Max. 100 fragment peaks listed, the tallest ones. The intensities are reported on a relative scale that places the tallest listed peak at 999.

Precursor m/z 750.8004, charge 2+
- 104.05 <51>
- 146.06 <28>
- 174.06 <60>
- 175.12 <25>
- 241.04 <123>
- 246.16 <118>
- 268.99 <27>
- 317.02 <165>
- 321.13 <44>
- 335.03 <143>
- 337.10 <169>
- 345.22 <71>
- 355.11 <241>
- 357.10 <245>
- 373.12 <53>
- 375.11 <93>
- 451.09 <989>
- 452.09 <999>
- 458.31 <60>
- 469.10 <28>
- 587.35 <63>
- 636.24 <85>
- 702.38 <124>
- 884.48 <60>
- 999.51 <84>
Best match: (ac)-MDDDS(ph)LDELVAR
Confidence: 99%
Alternatives: nothing close
Chemical formula: C57H94N15O28PS | Calculated mass: 1499.5851 Da | Precursor mass error: +0.8 ppm | Share of listed intensity explained: 18% | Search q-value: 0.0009 | Protein's organism: Homo sapiens | Observed mass: 1499.586 Da
Annotation: 104.05 -> imm. M; 146.06 -> a1; 174.06 -> b1; 175.12 -> y1; 246.16 -> y2; 345.22 -> y3; 458.31 -> y4; 587.35 -> y5; 702.38 -> y6; 884.48 -> y8-H3PO4; 999.51 -> y9-H3PO4

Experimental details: In terms of species, the sample is from Homo sapiens. Cleaved with trypsin. Measured on Q Exactive HF (HCD).